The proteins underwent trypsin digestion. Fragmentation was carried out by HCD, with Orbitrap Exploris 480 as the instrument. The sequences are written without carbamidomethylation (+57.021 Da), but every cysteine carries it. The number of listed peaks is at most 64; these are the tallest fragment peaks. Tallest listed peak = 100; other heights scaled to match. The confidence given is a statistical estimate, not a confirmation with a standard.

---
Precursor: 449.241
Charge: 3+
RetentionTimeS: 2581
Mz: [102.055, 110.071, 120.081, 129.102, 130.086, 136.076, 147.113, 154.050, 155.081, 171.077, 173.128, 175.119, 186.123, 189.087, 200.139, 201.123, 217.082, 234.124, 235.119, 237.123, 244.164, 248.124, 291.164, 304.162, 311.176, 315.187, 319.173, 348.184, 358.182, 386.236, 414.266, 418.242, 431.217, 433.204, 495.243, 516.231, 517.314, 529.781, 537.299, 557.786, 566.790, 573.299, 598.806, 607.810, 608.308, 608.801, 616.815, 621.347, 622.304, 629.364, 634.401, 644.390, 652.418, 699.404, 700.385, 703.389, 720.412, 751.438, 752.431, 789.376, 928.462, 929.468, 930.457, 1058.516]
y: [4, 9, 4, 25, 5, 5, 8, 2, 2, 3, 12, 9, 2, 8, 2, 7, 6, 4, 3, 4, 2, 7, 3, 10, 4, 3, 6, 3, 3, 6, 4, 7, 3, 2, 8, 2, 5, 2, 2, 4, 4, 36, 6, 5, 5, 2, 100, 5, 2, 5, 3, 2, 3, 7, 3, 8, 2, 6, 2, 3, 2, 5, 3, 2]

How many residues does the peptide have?
11 amino acid residues.

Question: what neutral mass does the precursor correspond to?
Applying (m/z − 1.00728) × 3 yields 1344.701 Da.

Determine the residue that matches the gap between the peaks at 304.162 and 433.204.
Difference 129.042, in line with glutamate (E) (residue mass 129.043).

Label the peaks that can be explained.
175.119 -> y1+ +R, 304.162 -> y2+ +E, 433.204 -> y3+ +E, 789.376 -> y6+ +LNE, 529.781 -> y8++ +IR, 573.299 -> y9++ +S, 616.815 -> y10++ +S, 201.123 -> b2+ +IS, 607.810 -> y10-H2O++, 608.308 -> y10-NH3++, 652.418 -> b6-H2O+, 173.128 -> a2+, 102.055 -> immonium E

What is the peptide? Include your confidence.
ISSIRLNEEER [99%]
Apparently also in the isolation window: RSNHVTLFVGSK (3+, m/z 448.92): 147.113 -> y1+, 291.164 -> y3+, 358.182 -> b3+, 495.243 -> b4+, 537.299 -> y5+, 751.438 -> y7+